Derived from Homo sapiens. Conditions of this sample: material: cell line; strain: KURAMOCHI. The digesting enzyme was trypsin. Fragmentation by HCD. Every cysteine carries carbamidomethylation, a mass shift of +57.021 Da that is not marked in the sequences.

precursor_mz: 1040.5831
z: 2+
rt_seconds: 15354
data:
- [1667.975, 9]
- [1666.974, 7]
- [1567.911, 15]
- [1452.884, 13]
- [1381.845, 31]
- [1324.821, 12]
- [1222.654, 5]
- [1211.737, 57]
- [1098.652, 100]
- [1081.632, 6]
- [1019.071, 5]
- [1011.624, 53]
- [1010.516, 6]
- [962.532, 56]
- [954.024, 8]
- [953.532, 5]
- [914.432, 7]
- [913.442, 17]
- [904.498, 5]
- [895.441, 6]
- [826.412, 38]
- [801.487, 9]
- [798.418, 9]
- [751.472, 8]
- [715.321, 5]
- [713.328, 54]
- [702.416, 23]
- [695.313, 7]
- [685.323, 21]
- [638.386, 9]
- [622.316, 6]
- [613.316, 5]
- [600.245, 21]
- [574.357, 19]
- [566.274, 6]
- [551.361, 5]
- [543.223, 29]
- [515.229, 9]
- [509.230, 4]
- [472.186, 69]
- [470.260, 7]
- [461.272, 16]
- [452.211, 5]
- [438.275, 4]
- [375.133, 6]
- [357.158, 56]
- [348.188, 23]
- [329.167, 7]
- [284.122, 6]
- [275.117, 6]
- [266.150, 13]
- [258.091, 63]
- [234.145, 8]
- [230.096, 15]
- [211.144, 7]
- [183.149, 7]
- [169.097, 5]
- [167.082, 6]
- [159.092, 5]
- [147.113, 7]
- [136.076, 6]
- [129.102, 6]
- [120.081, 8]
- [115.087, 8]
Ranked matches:
- (carb)-IPCVDAGLISPLVQLLNSK 0.99
Chemical formula: C92H158N24O28S; Calculated monoisotopic mass: 2079.1398 Da; Mass error: +5.7 ppm; Matched intensity: 70%; Cleavages seen: 16 of 18; Source protein: Rap1 GTPase-GDP dissociation stimulator 1 (RAP1GDS1, P52306); Organism: Homo sapiens; Order not fixed by the main ion series: P2-C3, P11-L12
Interpreted peaks: 147.113 y1, 234.145 y2, 348.188 y3, 461.272 y4, 574.357 y5, 702.416 y6, 801.487 y7, 1011.624 y9, 1098.652 y10, 1211.737 y11, 1324.821 y12, 1381.845 y13, 1452.884 y14, 1567.911 y15, 1666.974 y16, 962.532 y18^2, 1081.632 y10-NH3, 953.532 y18-H2O^2, 954.024 y18-NH3^2, 129.102 a1, 183.149 PL-CO internal, 211.144 PL internal, 230.096 PC-CO internal, 258.091 PC internal, 357.158 PCV internal, 375.133 CVD internal, 438.275 PLVQ internal, 472.186 PCVD internal, 543.223 PCVDA internal, 600.245 PCVDAG internal, 1667.975 y16 M+1